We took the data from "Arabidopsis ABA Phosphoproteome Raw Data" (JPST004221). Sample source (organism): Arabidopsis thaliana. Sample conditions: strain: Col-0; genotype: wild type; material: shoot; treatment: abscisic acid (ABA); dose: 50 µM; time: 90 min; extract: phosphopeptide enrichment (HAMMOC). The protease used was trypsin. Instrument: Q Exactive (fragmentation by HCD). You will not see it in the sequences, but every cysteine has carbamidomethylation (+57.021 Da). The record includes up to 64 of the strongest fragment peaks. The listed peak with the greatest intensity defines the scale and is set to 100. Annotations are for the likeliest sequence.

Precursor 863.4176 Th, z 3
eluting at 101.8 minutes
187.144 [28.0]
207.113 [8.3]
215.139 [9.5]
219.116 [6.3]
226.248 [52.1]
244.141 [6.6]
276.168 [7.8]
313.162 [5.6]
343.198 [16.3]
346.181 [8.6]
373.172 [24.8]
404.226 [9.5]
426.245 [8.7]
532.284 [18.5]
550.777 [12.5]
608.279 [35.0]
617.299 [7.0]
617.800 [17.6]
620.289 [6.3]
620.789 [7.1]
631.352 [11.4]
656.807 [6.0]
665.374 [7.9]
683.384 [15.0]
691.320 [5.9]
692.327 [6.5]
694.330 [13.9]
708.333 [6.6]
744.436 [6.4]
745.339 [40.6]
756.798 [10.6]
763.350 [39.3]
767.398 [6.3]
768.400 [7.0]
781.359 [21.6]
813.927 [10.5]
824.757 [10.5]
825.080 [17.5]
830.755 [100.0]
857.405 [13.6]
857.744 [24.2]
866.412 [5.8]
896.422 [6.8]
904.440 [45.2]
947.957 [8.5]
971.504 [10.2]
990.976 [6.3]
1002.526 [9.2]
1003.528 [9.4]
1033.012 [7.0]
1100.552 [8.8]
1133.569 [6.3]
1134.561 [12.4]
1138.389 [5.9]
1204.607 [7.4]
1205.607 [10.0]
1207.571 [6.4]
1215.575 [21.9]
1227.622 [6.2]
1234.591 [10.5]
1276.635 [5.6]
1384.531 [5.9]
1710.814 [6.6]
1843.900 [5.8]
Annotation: 608.279 [y_5], 745.339 [y_6], 373.172 [y_6²⁺], 971.504 [y_8], 1100.552 [y_9], 550.777 [y_9²⁺], 1215.575 [y_10], 1710.814 [y_15], 904.440 [y_16²⁺], 947.957 [y_17²⁺], 1033.012 [y_19²⁺], 244.141 [b_2], 694.330 [b_6], 781.359 [b_7], 1843.900 [b_17], 990.976 [b_18²⁺], 1207.571 [b_22²⁺], 313.162 [b_3-H3PO4], 426.245 [b_4-H3PO4], 683.384 [b_7-H3PO4], 763.350 [b_7-H2O], 830.755 [precursor-H3PO4³⁺], 857.405 [precursor-H2O³⁺], 857.744 [precursor-NH3³⁺]
Proposed sequence: RSS[+79.9663]LGLSPPGNNLDELLHGNFDR
Match probability: 0.80
Competing matches: RS[+79.9663]SLGLSPPGNNLDELLHGNFDR, 0.15
Neutral mass: 2587.231 Da
Probable co-eluting peptide: M[+15.9949]VVSTYQAASGAGAAAMEELVQQTR/3 at m/z 862.42, with 276.168 [y_2], 346.181 [b_3], 404.226 [y_3], 532.284 [y_4], 631.352 [y_5], 744.436 [y_6], 896.422 [b_8], 1002.526 [y_8], 1133.569 [y_9], 1204.607 [y_10]